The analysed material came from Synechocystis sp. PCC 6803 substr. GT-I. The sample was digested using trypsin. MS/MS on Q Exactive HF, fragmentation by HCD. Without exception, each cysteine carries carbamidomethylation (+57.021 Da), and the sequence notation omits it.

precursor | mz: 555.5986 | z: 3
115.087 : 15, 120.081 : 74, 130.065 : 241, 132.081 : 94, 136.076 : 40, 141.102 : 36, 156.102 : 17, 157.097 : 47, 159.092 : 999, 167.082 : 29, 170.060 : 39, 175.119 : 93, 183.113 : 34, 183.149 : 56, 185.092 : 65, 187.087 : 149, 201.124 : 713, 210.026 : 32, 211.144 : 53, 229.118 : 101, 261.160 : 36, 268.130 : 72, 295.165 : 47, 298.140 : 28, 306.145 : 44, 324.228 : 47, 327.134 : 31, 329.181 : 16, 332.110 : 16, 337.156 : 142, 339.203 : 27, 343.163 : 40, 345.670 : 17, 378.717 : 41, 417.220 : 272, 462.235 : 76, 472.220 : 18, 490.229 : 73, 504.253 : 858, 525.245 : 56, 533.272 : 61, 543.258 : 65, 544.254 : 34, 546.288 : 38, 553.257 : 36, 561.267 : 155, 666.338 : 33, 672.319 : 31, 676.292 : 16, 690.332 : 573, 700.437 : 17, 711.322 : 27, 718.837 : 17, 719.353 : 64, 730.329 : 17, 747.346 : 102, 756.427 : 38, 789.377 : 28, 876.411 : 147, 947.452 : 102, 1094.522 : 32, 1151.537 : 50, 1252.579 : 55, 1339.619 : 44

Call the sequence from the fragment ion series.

Precursor record: m/z 555.5986 | charge 3+ | neutral mass 1663.774 Da.

y-ion series, C-terminus onward, starting at 19.018 (water plus a proton):
y1 175.119: +156.101 = R
y ion 417.220: +242.101 = a gap that fits N + Q (order open)
y ion 504.253: +87.033 = S
y ion 690.332: +186.079 = W
y ion 876.411: +186.079 = W
y ion 947.452: +71.041 = A
y ion 1094.522: +147.070 = F
y ion 1151.537: +57.015 = G
y ion 1252.579: +101.042 = T
y ion 1339.619: +87.040 = S
Gap between the last y ion and the whole peptide (MH+): 325.16 = a gap of unknown composition

Reading the b ions from the N-terminus, with a proton (1.007) as the start:
b2 229.118: +228.111 = a gap that fits D + L/I, or E + V, or M + P (order open)
b ion 789.377: +560.259 = a gap of unknown composition

The complement of y 1339.619 lies 97.05 from b 229.118: P

That gives <gap 228.111>PSTGFAWWS<gap 242.101>R; these steps do not settle the rest.

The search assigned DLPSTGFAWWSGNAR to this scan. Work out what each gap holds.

DL weighs 228.111, for the gap of 228.111.
GNA weighs 242.102, for the gap of 242.101.
Total: 1663.774 Da calculated, 1663.774 Da from the precursor.

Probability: 0.99
Fragment annotation: 120.081 immonium F | 157.097 PS-CO internal | 159.092 immonium W | 167.082 PS-H2O internal | 175.119 y1 | 183.149 LP-CO internal | 185.092 PS internal | 201.124 a2 | 211.144 LP internal | 229.118 b2 | 306.145 TGF internal | 337.156 y6-NH3++ | 343.163 PSTG internal | 345.670 y6++ | 417.220 y4 | 490.229 PSTGF internal | 504.253 y5 | 553.257 b6-H2O | 561.267 PSTGFA internal | 672.319 y6-H2O | 690.332 y6 | 718.837 y13++ | 789.377 b8 | 876.411 y7 | 947.452 y8 | 1094.522 y9 | 1151.537 y10 | 1252.579 y11 | 1339.619 y12